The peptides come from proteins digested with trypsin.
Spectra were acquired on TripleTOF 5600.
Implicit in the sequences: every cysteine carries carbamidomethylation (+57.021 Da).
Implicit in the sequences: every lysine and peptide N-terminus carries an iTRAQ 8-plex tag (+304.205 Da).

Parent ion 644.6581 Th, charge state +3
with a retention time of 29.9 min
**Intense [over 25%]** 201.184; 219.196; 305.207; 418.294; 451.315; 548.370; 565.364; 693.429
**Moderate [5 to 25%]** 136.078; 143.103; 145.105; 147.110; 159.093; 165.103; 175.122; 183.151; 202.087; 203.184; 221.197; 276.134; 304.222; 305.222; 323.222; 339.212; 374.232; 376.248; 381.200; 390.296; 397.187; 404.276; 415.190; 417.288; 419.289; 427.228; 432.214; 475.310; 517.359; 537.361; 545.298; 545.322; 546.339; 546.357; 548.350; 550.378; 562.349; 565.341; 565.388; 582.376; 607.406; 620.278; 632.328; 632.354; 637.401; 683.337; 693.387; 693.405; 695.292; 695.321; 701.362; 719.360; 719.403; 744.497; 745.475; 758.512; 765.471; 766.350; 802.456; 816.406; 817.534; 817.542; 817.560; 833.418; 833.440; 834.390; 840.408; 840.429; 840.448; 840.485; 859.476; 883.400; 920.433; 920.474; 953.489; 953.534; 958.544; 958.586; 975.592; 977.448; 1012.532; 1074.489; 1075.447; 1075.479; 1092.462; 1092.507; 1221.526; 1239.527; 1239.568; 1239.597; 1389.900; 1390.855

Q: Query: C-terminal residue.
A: Arginine [R].

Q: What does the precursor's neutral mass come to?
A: Computed: 1930.952 Da. Method: (m/z − 1.00728) × 3.

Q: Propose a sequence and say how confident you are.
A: IFQFN(deam)GSNSSIQER
Confidence in the match: 98%
Other contenders: n/a

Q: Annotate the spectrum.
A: 175.12 [y1+], 390.30 [a1+], 415.19 [y3-NH3+], 418.29 [b1+], 432.21 [y3+], 537.36 [a2+], 545.30 [y4+], 565.36 [b2+], 620.28 [y11++], 632.33 [y5+], 693.43 [b3+], 701.36 [y6-H2O+], 719.36 [y6+], 833.42 [y7+], 840.49 [b4+], 920.43 [y8+], 977.45 [y9+], 1012.53 [b6+], 1074.49 [y10-H2O+], 1075.48 [y10-NH3+], 1092.51 [y10+], 1221.53 [y11-H2O+], 1239.57 [y11+]

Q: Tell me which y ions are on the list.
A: y1, y3, y4, y5, y6, y7, y8, y9, y10 and y11.

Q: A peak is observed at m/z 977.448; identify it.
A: Peak at m/z 977.448, assigned y9+: the last 9 residues (GSNSSIQER), charge 1+.

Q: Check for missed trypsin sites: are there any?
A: No missed cleavages.